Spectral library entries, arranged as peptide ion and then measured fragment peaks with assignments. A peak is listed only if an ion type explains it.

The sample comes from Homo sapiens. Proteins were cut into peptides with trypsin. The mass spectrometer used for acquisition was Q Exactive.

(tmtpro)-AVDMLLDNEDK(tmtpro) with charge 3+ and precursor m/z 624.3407
305.214	96	tag ion
359.119	37	int DNE
376.254	101	b(1)
451.319	458	y(1)
475.319	72	b(2)
566.347	489	y(2)
590.345	584	b(3)
695.389	129	y(3)
792.405	115	y(4)-NH3
806.477	118	a(5)
809.431	83	y(4)
834.470	999	b(5)
907.433	175	y(5)-NH3
947.554	197	b(6)
Certainty: 0.99

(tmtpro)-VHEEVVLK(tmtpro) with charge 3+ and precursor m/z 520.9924
335.692	116	b(3)++
376.288	40	a(1)
400.217	395	b(4)++
404.283	198	b(1)
449.751	225	b(5)++
451.319	999	y(1)
499.285	79	b(6)++
513.347	36	a(2)
541.341	215	b(2)
564.404	847	y(2)
663.471	540	y(3)
670.383	41	b(3)
762.540	128	y(4)
799.427	97	b(4)
891.585	64	y(5)
Certainty: 0.99

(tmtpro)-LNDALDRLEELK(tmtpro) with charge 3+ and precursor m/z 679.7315
305.214	231	tag ion
390.301	93	a(1)
418.295	301	b(1)
451.319	509	y(1)
532.340	93	b(2)
546.340	240	y(6)++
551.810	62	b(7)++
564.403	340	y(2)
647.367	999	b(3)
672.875	79	b(9)++
675.434	43	y(3)-H2O
693.446	297	y(3)
695.914	434	y(9)++
718.403	380	b(4)
737.395	105	b(10)++
793.937	89	b(11)++
804.476	55	y(4)-H2O
822.487	134	y(4)
831.488	154	b(5)
946.513	592	b(6)
1085.590	197	b(7)-NH3
1344.730	162	b(9)
Certainty: 0.99